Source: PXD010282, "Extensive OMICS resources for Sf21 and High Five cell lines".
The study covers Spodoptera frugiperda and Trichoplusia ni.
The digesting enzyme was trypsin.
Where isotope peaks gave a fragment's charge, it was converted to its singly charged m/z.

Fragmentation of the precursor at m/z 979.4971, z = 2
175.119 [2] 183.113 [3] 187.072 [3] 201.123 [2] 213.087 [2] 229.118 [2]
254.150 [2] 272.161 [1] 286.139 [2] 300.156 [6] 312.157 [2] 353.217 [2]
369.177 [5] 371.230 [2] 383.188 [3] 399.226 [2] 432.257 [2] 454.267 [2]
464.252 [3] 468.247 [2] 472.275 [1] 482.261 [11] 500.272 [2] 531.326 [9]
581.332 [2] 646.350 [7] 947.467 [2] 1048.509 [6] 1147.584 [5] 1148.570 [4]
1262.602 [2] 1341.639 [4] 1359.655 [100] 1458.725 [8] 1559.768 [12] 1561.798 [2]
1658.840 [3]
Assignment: EGIVTVPDVTWDDVGSLR
Confidence: very strong
Other candidates: none
Modified residues: none
Chemical formula: C86H136N22O30
Theoretical neutral mass: 1956.9793 Da
Error: +0.2 ppm
Explained intensity: 88%
Source protein: Nuclear valosin-containing protein-like (LOC113495566, A0A7E5VP84)
Organism: Trichoplusia ni
Peaks accounted for: y12 at 1359.655; y14 at 1559.768; b5-H2O at 482.261; y5 at 531.326; y13 at 1458.725; y6 at 646.350; b3 at 300.156; y9 at 1048.509; y10 at 1147.584; y12-H2O at 1341.639; int(VT-H2O) at 183.113; y15 at 1658.840; b2 at 187.072; b6-H2O at 581.332; b5 at 500.272; a4 at 371.230; b4 at 399.226; int(VT) at 201.123; y11 at 1262.602; y1 at 175.119; y8 at 947.467; int(VPD) at 312.157; int(PD) at 213.087; y4 at 432.257; a3 at 272.161; a5 at 472.275